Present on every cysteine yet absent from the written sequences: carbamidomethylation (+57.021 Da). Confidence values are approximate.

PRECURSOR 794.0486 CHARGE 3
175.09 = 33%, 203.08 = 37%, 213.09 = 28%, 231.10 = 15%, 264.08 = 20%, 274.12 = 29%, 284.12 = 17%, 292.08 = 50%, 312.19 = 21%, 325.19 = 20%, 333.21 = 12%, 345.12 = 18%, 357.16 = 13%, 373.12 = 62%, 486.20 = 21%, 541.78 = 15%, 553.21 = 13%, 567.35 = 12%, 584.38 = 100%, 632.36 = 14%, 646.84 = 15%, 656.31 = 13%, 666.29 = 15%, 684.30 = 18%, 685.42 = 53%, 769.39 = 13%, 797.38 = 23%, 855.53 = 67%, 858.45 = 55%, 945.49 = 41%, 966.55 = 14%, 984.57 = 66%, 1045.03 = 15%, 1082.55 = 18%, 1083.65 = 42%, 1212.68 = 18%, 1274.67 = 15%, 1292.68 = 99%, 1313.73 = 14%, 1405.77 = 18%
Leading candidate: MCPDCPTLLPLHSPEGLESVK
Assignment confidence: 0.90
Close rivals: none
Modifications: only the fixed ones
Elemental formula: C102H166N26O33S3
Intensity explained: 41%
Backbone bonds with an ion: 8 of 20
Protein match: Alpha-2-HS-glycoprotein 1 (ahsg1, A0A1S3KKE9)
Taxon: Salmo salar
Observed mass: 2379.124 Da
Residues the ladder does not order: M1-C2, P3-L8, P10-L11, P14-E15, G16-E18, S19-K21
Fragment ions: 333.21 is y3; 632.36 is y6; 858.45 is y8; 945.49 is y9; 1082.55 is y10; 541.78 is y10²⁺; 1292.68 is y12; 646.84 is y12²⁺; 1405.77 is y13; 1045.03 is y19²⁺; 292.08 is b2; 1274.67 is y12-H2O; 264.08 is a2; 284.12 is internal PEG; 312.19 is internal PTL; 373.12 is internal CPD
Further peaks fit a co-eluting peptide: MAATEVEGITPLNLK [z=2] - 203.08 is b2; 274.12 is b3; 584.38 is y5; 685.42 is y6; 855.53 is y8; 984.57 is y9; 1083.65 is y10; 1212.68 is y11; 1313.73 is y12

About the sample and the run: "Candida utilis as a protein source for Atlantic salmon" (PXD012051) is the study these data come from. The analysed material came from Salmo salar. Plasma diluted to 40 µg protein, in-solution trypsin digestion, ZipTip C18 cleanup; nanoLC on 50 cm Acclaim PepMap C18 coupled to Q Exactive, DDA top-10 HCD, label-free MS1 quantification with MaxQuant. Sample conditions: material: blood plasma. Digestion enzyme: trypsin. The instrument used was Q Exactive.